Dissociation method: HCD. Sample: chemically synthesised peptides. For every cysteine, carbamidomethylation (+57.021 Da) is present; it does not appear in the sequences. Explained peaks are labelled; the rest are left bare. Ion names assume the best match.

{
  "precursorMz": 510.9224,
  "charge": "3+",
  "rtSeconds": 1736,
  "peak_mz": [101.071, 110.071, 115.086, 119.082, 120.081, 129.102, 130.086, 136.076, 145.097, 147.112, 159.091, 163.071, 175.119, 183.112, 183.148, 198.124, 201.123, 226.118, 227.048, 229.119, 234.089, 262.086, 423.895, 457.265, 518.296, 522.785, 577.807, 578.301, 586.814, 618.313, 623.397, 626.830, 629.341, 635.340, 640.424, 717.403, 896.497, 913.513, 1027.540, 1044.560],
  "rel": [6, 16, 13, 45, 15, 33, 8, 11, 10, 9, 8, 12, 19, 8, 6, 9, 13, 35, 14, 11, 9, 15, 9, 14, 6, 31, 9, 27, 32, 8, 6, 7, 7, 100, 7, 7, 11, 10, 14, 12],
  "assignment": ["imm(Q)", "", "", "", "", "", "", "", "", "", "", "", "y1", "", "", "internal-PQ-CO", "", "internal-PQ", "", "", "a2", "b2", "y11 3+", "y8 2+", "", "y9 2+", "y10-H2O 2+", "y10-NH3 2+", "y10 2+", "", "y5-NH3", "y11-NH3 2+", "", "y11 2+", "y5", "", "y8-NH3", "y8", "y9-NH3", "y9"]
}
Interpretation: TCPQMSGELPRVR
Match confidence: near certain, 99%
PTMs: only the fixed ones
Formula: C62H107N21O20S2
Mass error: +0.7 ppm
Explained intensity: 60%
Cleavages seen: 6 of 12
Observed mass: 1529.745 Da